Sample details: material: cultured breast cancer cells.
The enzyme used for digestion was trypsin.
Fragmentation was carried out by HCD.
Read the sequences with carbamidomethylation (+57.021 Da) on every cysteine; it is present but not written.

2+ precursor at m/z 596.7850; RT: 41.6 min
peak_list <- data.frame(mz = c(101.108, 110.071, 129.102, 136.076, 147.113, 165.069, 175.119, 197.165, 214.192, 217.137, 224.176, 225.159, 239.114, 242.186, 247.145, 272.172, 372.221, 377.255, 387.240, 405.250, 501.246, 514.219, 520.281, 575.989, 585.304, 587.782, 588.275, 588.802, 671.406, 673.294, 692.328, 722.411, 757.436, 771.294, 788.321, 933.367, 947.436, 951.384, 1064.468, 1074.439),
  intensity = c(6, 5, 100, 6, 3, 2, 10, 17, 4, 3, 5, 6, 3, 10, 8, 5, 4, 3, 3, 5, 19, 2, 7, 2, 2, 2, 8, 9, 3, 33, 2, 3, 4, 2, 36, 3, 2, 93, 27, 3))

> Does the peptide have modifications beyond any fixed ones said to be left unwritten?
Yep: deamidation on N4.

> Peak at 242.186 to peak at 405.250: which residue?
Delta = 163.064; match: tyrosine (Y) (residue mass 163.063).

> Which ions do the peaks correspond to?
y1 +R = 175.119, y3 +YY = 501.246, y5 +GD = 673.294, y6 +N[Deamidated] = 788.321, y7 +Y = 951.384, y8 +I = 1064.468, b2 +KI = 242.186, b3 +Y = 405.250, b4 +N[Deamidated] = 520.281, b6 +GD = 692.328, y6-NH3 = 771.294, y7-H2O = 933.367, b2-H2O = 224.176, b2-NH3 = 225.159, b3-H2O = 387.240, a1 = 101.108, a2 = 214.192, a3 = 377.255, prec-H2O²⁺ = 587.782, prec-NH3²⁺ = 588.275, imm(Y) = 136.076

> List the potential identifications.
1. KIYN[Deamidated]GDYYR - 99%

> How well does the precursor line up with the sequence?
Calculation gives m/z 596.7853, hence an error of -0.5 ppm.

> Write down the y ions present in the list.
y1, y3, y5, y6, y7 and y8.